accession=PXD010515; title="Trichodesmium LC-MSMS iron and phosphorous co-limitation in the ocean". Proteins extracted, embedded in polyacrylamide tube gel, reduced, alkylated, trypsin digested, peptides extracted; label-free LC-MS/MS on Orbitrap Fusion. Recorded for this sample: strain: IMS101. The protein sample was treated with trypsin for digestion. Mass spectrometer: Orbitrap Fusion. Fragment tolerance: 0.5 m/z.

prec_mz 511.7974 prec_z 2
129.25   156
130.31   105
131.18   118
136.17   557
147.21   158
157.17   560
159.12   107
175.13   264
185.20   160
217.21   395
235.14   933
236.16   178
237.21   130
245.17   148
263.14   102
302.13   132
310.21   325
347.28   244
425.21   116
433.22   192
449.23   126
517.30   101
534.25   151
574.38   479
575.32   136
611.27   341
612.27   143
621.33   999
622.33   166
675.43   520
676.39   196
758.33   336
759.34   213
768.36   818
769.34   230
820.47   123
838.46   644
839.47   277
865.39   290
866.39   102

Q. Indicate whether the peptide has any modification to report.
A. No.

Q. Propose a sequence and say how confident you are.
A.
  ALYTGGISLK, very strong, 99%

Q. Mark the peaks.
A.
136.17: Y immonium
147.21: y1+
157.17: a2+
185.20: b2+
347.28: y3+
449.23: b4+
517.30: y5+
574.38: y6+
575.32: y6+ 13C
675.43: y7+
820.47: y8-H2O+
838.46: y8+
839.47: y8+ 13C

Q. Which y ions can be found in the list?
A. y1, y3, y5, y6, y7 and y8.

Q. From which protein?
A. 1-(5-phosphoribosyl)-5-[(5-phosphoribosylamino)methylideneamino] imidazole-4-carboxamide isomerase (hisA, Q10Y87), residues 224 to 233.

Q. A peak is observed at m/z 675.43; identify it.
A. Identity of m/z 675.43: y7+ - the last 7 residues (TGGISLK), charge 1+.